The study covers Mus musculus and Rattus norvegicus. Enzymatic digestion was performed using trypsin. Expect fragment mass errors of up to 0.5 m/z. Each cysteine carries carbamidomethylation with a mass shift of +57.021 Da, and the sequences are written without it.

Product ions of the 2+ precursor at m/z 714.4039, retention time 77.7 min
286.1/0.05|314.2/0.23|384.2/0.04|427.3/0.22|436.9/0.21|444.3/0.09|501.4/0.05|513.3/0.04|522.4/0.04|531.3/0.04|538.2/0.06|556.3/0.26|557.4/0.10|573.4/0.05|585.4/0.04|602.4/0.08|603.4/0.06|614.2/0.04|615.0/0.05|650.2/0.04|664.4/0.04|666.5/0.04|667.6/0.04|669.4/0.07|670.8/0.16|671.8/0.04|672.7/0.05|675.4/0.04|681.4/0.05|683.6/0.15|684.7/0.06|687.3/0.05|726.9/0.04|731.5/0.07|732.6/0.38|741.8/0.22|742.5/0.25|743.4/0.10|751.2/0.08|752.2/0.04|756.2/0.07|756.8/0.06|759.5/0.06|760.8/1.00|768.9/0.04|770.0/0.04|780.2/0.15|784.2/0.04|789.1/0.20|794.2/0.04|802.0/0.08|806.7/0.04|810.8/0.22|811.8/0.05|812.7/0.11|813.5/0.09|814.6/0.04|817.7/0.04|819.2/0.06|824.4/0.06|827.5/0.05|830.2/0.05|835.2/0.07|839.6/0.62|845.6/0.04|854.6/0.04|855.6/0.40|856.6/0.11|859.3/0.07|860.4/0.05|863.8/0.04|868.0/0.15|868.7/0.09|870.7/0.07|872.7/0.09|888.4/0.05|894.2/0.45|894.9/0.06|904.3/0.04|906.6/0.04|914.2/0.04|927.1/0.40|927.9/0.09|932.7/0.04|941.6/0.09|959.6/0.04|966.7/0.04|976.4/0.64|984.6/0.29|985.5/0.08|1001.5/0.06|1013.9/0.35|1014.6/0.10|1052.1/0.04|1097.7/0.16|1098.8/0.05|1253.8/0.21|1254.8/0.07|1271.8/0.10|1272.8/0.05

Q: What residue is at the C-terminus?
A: Arginine (R).

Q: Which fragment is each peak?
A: [(855.6, "b7+"), (984.6, "b8+"), (556.3, "b5+"), (742.5, "y5-NH3+"), (314.2, "b3+"), (427.3, "b4+"), (1253.8, "b10+"), (436.9, "y6++"), (1097.7, "b9+"), (856.6, "b7+ iso1"), (743.4, "y5-NH3+ iso1"), (557.4, "b5+ iso1"), (872.7, "y6+"), (444.3, "y3+"), (985.5, "b8+ iso1"), (669.4, "b6+"), (1254.8, "b10+ iso1"), (759.5, "y5+"), (1098.8, "b9+ iso1"), (286.1, "a3+"), (573.4, "y4+"), (854.6, "y6-H2O+")]

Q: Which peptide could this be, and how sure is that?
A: [Formyl]-TALLELWELRR (85%)

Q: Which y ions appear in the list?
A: y3, y4, y5 and y6.

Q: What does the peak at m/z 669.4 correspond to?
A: That's b6+ at m/z 669.4, in other words the first 6 residues (TALLEL), charge 1+.

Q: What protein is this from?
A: Spectrin alpha chain, non-erythrocytic 1 (Sptan1, P16546, Mus musculus), residues 450 to 460.